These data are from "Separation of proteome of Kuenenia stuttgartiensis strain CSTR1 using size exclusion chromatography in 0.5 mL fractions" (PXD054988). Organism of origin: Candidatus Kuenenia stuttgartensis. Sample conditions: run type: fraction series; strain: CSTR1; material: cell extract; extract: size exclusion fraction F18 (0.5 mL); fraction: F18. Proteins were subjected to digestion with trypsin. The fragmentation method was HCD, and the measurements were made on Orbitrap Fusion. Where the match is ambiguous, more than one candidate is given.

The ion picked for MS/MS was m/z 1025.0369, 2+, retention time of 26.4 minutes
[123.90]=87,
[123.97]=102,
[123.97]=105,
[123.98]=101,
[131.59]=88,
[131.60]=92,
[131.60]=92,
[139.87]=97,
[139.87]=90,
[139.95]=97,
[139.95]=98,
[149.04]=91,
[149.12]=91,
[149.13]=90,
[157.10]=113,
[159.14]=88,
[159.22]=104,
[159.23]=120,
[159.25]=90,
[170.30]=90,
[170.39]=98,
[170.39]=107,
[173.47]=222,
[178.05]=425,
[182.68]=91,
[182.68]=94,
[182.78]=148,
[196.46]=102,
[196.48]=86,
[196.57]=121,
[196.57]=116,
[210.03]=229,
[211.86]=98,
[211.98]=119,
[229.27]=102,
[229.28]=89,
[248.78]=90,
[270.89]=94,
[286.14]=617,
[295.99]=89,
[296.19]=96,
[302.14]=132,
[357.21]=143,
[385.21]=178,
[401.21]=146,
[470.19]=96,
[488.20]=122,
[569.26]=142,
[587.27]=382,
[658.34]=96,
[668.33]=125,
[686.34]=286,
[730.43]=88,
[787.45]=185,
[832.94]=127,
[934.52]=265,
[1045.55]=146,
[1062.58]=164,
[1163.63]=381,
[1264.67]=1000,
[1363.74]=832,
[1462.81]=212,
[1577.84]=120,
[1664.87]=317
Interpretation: VGEVSDVVTTQFGYH(cam)IIK (70%)
Precursor neutral mass: 2048.059 Da
Annotated peaks: 157.10 = b2; 286.14 = b3; 302.14 = internal VSD; 357.21 = a4; 385.21 = b4; 401.21 = internal VSDV; 569.26 = b6-H2O; 587.27 = b6; 658.34 = a7; 668.33 = b7-H2O; 686.34 = b7; 730.43 = y5; 787.45 = y6; 832.94 = y14^2; 934.52 = y7; 1045.55 = y8-NH3; 1062.58 = y8; 1163.63 = y9; 1264.67 = y10; 1363.74 = y11; 1462.81 = y12; 1577.84 = y13; 1664.87 = y14